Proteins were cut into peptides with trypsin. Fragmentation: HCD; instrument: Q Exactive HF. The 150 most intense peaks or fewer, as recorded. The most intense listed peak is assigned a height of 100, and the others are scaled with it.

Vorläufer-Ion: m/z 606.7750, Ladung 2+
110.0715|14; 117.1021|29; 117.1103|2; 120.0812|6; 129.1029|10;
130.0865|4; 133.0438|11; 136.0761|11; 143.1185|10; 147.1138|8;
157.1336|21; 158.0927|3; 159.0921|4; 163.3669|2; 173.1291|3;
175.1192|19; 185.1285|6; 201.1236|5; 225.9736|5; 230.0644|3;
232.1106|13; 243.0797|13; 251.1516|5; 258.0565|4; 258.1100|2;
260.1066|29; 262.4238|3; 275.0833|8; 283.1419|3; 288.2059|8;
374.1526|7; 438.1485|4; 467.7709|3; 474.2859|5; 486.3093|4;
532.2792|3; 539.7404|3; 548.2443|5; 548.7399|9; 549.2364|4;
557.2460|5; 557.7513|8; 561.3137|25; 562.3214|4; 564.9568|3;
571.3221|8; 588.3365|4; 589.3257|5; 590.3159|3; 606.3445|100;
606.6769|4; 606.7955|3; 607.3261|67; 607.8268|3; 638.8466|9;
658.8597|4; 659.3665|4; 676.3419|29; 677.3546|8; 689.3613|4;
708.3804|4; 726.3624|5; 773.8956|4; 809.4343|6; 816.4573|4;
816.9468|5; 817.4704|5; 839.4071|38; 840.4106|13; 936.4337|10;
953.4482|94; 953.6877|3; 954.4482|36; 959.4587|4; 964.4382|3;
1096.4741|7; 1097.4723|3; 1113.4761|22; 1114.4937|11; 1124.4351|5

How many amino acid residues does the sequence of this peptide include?
9 residues long.

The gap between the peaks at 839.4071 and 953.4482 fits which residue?
The gap equals 114.0411 and corresponds to asparagine (N), which has a residue mass of 114.0429.

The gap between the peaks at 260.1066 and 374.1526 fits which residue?
Measured gap 114.0460 versus residue mass 114.0429: a match to asparagine (N).

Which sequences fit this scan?
VC[Carbamidomethyl]NYN[Deamidated]SWIR (99%)

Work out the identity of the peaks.
133.0438 C(cam) immonium, 136.0761 Y immonium, 158.0927 y(1)-NH3, 159.0921 W immonium, 175.1192 y(1), 232.1106 a(2), 260.1066 b(2), 275.0833 C[Carbamidomethyl]N internal, 288.2059 y(2), 374.1526 b(3), 438.1485 C[Carbamidomethyl]NY internal, 474.2859 y(3), 548.2443 y(8)-H2O²⁺, 548.7399 y(8)-NH3²⁺, 549.2364 y(8)-NH3²⁺ 13C, 557.2460 y(8)²⁺, 561.3137 y(4), 562.3214 y(4) 13C, 676.3419 y(5), 839.4071 y(6), 840.4106 y(6) 13C, 936.4337 y(7)-NH3, 953.4482 y(7), 954.4482 y(7) 13C, 1113.4761 y(8)

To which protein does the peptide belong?
trypsin (LOC118300604, A0A2U9AZ32), residues 233 to 241.

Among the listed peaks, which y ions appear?
y1, y2, y3, y4, y5, y6, y7 and y8.

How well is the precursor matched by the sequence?
m/z calculated: 606.7769. Resulting error: -3.2 ppm.

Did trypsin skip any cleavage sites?
Missed cleavages: none.